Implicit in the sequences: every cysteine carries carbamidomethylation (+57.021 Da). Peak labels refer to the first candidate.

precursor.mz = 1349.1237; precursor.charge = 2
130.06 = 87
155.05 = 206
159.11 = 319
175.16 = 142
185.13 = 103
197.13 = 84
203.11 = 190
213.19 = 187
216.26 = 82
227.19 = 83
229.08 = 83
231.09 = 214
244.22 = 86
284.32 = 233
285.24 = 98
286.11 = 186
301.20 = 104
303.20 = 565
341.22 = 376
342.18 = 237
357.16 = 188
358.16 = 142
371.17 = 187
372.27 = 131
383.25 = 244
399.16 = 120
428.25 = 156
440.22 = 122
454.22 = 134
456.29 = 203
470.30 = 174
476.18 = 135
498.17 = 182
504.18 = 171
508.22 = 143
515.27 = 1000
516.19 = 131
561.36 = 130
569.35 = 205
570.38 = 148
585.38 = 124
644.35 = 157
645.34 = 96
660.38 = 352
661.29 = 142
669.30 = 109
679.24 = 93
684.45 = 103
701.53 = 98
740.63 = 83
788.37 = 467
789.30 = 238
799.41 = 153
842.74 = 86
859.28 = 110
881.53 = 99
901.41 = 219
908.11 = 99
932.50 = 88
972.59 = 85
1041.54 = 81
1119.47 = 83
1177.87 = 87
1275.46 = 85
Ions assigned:
y1: 175.16
y3: 303.20
y5: 515.27
y8: 788.37
y9: 901.41
b2: 231.09
b5: 498.17
b6: 684.45
y2-NH3: 229.08
y3-NH3: 286.11
b2-H2O: 213.19
a2: 203.11
a5: 470.30
Imm-W: 159.11
y5 isotope: 516.19
y8 isotope: 789.30
Hits:
  VMLPGWYGTGSAFENWIGTDPDGAR | 90%
Elemental formula: C122H173N31O37S; Mass error: -0.0 ppm; Explained intensity: 40%; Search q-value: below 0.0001; From protein: Phosphoenolpyruvate carboxylase (ppc, A0QWX4); Taxon: Mycolicibacterium smegmatis; Precursor neutral mass: 2696.233 Da; Order not shown by the fragments: V1-M2, L3-G5, Y7-W16, G18-D20, P21-D22, G23-A24

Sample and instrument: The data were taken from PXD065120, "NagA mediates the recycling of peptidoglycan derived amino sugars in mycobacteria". Source species: Mycolicibacterium smegmatis. Recorded for this sample: material: whole cells; medium: Middlebrook 7H9; time: mid-exponential phase (OD600 0.8); genotype: nagA deletion mutant. Proteins were subjected to digestion with trypsin. Data were collected on Orbitrap Fusion. Fragment m/z values are accurate only to about 0.5.